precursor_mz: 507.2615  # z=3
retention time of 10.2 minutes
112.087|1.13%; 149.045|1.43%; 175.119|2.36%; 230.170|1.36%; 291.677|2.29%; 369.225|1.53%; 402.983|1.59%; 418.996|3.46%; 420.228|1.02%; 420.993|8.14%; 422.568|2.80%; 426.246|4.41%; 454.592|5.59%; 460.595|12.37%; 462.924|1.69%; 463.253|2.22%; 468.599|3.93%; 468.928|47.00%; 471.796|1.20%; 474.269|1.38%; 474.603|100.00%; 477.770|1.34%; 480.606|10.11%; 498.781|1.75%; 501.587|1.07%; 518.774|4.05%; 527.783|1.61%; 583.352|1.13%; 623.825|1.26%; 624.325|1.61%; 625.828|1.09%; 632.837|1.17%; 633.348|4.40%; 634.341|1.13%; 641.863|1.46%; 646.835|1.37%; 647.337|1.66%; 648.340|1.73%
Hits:
- (tmt)-RAGS(ph)QERGPPR - 0.99
Formula: C56[13C]4H104N22[15N]O21P
Intensity explained: 48%
Backbone bonds with an ion: 5 of 10
Precursor neutral mass: 1518.763 Da
Order not fixed by the main ion series: R1-S4, Q5-E6
Fragment annotation: 112.087: imm. R-NH3 | 175.119: y_1 | 230.170: cleaved tag | 291.677: y_5^2 | 369.225: y_3 | 420.228: y_7^2 | 426.246: y_4 | 474.603: precursor-H3PO4^3 | 498.781: b_7-H3PO4^2 | 501.587: precursor-NH3^3 | 583.352: b_4-H3PO4

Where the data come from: Sample species: Mus musculus. Recorded for this sample: strain: C57BL/6J; material: quadriceps muscle; extract: TiO2 phosphopeptide enrichment (acetyl-lysine flow-through); sex: male; mixed groups: young, aged, aged + Corylin, pooled reference. Cleaved with trypsin. Data acquired on Orbitrap Fusion Lumos.